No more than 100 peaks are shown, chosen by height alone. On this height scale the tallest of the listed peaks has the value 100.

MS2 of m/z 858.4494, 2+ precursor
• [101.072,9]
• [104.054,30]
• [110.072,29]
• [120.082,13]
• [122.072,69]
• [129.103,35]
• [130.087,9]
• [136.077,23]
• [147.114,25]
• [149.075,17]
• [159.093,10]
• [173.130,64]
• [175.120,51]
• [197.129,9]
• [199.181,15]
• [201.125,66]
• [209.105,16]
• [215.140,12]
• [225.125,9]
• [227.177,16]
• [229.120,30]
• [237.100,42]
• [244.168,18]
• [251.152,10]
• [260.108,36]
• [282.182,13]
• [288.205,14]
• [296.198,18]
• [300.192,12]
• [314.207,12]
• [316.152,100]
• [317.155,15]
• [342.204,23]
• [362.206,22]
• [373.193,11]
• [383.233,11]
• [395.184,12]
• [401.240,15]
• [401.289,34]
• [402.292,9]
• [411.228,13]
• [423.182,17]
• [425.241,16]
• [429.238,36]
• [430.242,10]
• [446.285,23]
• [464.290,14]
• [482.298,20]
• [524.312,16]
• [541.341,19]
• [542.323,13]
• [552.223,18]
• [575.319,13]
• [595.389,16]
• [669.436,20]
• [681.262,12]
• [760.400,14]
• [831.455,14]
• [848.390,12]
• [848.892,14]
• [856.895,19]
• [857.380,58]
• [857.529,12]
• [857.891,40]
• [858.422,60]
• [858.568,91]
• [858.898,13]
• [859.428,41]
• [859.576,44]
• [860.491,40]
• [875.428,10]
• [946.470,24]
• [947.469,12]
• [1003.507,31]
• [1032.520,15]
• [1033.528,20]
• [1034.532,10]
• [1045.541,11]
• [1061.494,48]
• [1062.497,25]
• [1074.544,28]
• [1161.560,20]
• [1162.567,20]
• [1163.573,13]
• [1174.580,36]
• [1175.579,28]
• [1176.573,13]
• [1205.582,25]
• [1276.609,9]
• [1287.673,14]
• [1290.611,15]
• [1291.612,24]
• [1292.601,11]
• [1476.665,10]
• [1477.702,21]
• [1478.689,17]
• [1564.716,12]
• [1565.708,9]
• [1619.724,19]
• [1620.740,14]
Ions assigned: 129.103 -> y_1-H2O, 130.087 -> y_1-NH3, 147.114 -> y_1, 173.130 -> a_2, 201.125 -> b_2, 316.152 -> b_3, 317.155 -> b_3 isotope, 342.204 -> DLL internal, 362.206 -> y_3, 401.240 -> a_4, 411.228 -> b_4-H2O, 429.238 -> b_4, 430.242 -> b_4 isotope, 524.312 -> b_5-H2O, 542.323 -> b_5, 575.319 -> y_5, 760.400 -> y_7, 875.428 -> y_8, 946.470 -> y_9, 947.469 -> y_9 isotope, 1061.494 -> y_10, 1062.497 -> y_10 isotope, 1174.580 -> y_11, 1175.579 -> y_11 isotope, 1176.573 -> y_11 2nd isotope, 1287.673 -> y_12
Best hit: TVDLLIDADNANVNTK
Confidence: 99%
Modifications: none; Chemical formula: C72H122N20O28; Mass error: +6.1 ppm; Matched intensity: 30%; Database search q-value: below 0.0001; From protein: Aminopeptidase 2 (APE2, Q59KZ1); Position in protein: 339-354; Precursor neutral mass: 1714.884 Da; Order not shown by the fragments: T1-V2, N10-A11, N12-V13, N14-T15

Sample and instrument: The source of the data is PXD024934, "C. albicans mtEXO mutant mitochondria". Sample: Candida albicans. Experimental condition: material: isolated mitochondria; extract: FASP trypsin digest. Protein digestion was performed with trypsin. Instrument: LTQ Orbitrap Elite, HCD.